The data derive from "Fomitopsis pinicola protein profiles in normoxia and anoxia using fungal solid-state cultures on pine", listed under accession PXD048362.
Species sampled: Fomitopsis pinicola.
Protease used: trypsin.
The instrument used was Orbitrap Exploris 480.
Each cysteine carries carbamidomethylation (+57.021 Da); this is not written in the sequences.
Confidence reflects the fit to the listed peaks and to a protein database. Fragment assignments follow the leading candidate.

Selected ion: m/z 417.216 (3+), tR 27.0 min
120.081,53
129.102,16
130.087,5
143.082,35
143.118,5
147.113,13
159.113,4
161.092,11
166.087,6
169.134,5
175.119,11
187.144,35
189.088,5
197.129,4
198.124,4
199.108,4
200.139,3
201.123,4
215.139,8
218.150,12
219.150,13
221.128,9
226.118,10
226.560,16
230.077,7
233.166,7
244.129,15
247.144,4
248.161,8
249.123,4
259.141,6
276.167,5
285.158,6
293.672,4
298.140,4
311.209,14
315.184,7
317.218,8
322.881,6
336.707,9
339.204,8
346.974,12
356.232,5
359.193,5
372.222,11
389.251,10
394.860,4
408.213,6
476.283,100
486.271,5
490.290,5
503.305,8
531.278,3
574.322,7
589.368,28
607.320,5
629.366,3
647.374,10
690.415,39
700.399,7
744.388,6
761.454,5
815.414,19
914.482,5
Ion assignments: 166.087 y(1), 607.320 y(5), 744.388 y(6), 815.414 y(7), 408.213 y(7)++, 914.482 y(8), 531.278 y(9)++, 189.088 b(2), 249.123 y(2)-H2O, 161.092 a(2), 120.081 F immonium
Match: STFVAHRPSTF
Probability correct: 99%
Calculated monoisotopic mass: 1248.6251 Da
Explained intensity: 17%
Backbone bonds with an ion: 6 of 10
Measured neutral mass: 1248.626 Da
Order not shown by the fragments: S1-T2, R7-T10
Further peaks fit a co-eluting peptide: AATISLTR [z=2] - 143.082 b(2), 175.119 y(1), 244.129 b(3), 276.167 y(2), 389.251 y(3), 476.283 y(4), 589.368 y(5), 690.415 y(6), 761.454 y(7)